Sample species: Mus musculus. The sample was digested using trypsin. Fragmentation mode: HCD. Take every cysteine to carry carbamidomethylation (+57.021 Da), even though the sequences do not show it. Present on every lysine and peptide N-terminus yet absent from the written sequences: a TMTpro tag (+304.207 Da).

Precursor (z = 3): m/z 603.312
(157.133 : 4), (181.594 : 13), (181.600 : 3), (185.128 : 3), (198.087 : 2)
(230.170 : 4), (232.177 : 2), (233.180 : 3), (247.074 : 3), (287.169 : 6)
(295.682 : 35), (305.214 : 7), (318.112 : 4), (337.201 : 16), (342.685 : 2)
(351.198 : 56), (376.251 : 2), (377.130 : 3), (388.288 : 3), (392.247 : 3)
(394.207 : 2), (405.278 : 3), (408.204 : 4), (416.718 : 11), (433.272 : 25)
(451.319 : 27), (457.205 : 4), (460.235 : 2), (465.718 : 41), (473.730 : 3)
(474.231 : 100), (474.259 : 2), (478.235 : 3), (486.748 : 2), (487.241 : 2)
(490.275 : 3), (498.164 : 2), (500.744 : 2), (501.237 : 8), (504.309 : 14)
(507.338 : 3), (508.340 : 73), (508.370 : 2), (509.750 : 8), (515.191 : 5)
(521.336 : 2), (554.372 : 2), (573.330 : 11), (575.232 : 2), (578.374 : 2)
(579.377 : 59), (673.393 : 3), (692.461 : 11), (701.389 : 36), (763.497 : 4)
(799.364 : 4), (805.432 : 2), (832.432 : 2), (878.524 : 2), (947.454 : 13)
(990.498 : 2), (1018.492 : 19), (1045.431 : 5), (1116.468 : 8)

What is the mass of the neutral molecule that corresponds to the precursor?
1806.914 Da = 3 × (m/z − 1.00728).

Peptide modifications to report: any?
Yep: phosphorylation on S3.

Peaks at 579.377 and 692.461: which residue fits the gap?
The spacing of 113.084 matches leucine or isoleucine (L/I), whose residue mass is 113.084.

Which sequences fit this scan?
1) QAS(ph)QMDALAGK: 0.99

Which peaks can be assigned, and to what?
y2 508.34
y3 579.38
b4-H3PO4 701.39
y1 451.32
b1 433.27
b7-H3PO4 1018.49
b2 504.31
b6-H3PO4 947.45
b3-H3PO4 573.33
y4 692.46
b7 1116.47
cleaved tag 305.21
b6 1045.43
internal AL-CO 157.13
b4 799.36
internal MDA 318.11
y5 763.50
internal AL 185.13
internal MD 247.07
a1 405.28
y6 878.52
b5-H3PO4 832.43

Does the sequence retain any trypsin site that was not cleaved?
The peptide contains none.